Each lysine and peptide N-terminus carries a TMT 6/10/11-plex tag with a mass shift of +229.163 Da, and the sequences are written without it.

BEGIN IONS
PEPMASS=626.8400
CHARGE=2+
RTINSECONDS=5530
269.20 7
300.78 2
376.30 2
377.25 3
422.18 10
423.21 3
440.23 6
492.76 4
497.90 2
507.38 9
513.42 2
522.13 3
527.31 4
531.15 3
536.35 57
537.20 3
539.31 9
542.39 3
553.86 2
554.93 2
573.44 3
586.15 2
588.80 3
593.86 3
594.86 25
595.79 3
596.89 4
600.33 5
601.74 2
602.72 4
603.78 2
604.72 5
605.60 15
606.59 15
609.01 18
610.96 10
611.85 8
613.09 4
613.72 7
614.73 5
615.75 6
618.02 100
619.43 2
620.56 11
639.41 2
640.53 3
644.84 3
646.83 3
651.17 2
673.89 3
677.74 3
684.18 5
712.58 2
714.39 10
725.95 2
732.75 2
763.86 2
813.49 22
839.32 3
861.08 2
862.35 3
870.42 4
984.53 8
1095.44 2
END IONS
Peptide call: ALQATVGNSY
Conf.: very strong
Formula: C52[13C]4H90N13[15N]O18
Monoisotopic mass: 1251.6662 Da
Mass error: -0.6 ppm
Explained intensity: 37%
Backbone bonds with an ion: 6 of 9
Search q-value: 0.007
Protein match: Lysosome-associated membrane glycoprotein 1 (Lamp1, P11438)
Position in protein: 316-325
Protein's organism: Mus musculus
Residues whose order the peaks leave open: A1-L2, A4-T5, S9-Y10
Peaks accounted for: 269.20 y2 | 422.18 y4-H2O | 440.23 y4 | 539.31 y5 | 542.39 b3 | 618.02 p-H2O^2 | 714.39 b5 | 813.49 b6 | 839.32 y8 | 870.42 b7 | 984.53 b8

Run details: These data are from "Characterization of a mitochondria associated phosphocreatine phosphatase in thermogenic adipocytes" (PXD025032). This sample is of Mus musculus origin. The sample was digested using trypsin. Instrument = Orbitrap Fusion Lumos; fragmentation = CID. Low-resolution MS/MS; allow 0.5 m/z on fragment masses.